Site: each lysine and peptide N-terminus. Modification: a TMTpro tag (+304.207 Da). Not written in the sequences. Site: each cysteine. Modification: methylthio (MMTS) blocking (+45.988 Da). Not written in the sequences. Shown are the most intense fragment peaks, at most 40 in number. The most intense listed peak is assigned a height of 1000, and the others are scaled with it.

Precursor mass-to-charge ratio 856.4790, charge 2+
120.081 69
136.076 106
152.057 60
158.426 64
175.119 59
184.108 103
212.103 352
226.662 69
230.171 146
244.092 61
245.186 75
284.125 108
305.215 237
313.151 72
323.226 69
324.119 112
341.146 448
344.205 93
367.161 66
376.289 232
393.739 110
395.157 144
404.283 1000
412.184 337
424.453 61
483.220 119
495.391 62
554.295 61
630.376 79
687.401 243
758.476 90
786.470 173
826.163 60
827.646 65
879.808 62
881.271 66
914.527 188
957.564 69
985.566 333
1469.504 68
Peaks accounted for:
| m/z | ion |
|---|---|
| 245.186 | y2 |
| 404.283 | b1 |
| 630.376 | b3 |
| 687.401 | b4 |
| 786.470 | b5 |
| 914.527 | b7 |
| 985.566 | b8 |
| 376.289 | a1 |
| 758.476 | a5 |
| 957.564 | a8 |
| 284.125 | internal PEG |
| 341.146 | internal PNE |
| 412.184 | internal APNE |
| 483.220 | internal PNEAA |
| 305.215 | intact tag |
What it could be:
1. VPEGVAGAPNEAALL [99%]
Modified residues: only the fixed ones
Molecular formula: C70[13C]7H127N17[15N]2O24
Theoretical neutral mass: 1710.9477 Da
Share of listed intensity explained: 62%
Cleavages seen: 7 of 14
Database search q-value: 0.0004
Protein's organism: Homo sapiens
Precursor neutral mass: 1710.943 Da
Termini: one end was not made by the enzyme

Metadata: Sample from Homo sapiens. Conditions of this sample: strain: LNCaP; material: nuclear lysate. The sample was digested using trypsin. Instrument: Orbitrap Exploris 480 (fragmentation by HCD).